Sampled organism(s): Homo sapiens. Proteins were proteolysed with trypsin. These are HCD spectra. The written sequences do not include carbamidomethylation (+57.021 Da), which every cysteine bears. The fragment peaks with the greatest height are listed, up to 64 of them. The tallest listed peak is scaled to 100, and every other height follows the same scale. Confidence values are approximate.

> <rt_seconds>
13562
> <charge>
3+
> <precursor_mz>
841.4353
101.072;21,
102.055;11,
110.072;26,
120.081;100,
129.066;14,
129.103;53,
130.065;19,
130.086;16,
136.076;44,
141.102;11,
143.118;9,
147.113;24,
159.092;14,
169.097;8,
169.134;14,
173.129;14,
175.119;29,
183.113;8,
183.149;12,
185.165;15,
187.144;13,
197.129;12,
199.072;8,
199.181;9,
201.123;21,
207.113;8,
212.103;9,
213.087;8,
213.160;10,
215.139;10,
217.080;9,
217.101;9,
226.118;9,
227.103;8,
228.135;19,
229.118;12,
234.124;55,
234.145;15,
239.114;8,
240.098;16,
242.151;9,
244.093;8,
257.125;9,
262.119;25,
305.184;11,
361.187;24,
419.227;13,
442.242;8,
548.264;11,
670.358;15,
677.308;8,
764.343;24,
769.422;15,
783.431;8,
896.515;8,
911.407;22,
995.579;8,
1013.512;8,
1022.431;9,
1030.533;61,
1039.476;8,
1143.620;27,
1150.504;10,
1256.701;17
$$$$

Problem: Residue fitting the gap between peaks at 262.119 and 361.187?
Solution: The residue mass of valine (V) is 99.068, which matches the gap of 99.068.

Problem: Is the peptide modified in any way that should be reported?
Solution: The answer is no.

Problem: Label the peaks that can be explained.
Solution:
147.113	y1
234.145	y2
305.184	y3
419.227	y4
548.264	y5
677.308	y6
764.343	y7
911.407	y8
1039.476	y9
262.119	b2
361.187	b3
1030.533	b9
1143.620	b10
1256.701	b11
129.103	y1-H2O
130.086	y1-NH3
1022.431	y9-NH3
1150.504	y10-NH3
1013.512	b9-NH3
234.124	a2
185.165	internal-VI-CO
201.123	internal-ID-CO
213.160	internal-VI
228.135	internal-VQ
229.118	internal-ID
244.093	internal-EN
257.125	internal-QQ
442.242	internal-DRIG
101.072	imm(Q)
102.055	imm(E)
120.081	imm(F)

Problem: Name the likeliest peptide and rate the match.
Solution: NFVIDRIGDILVQQFSEENASK
Confidence in the match: 0.99
Runners-up: n/a

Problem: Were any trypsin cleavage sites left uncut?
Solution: 1 missed, following R6.

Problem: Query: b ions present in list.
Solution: b2, b3, b9, b10 and b11.

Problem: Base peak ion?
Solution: That peak, m/z 120.081, is imm(F): the immonium ion of phenylalanine.

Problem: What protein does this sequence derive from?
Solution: Rho guanine nucleotide exchange factor 28 (ARHGEF28, Q8N1W1), residues 925 to 946.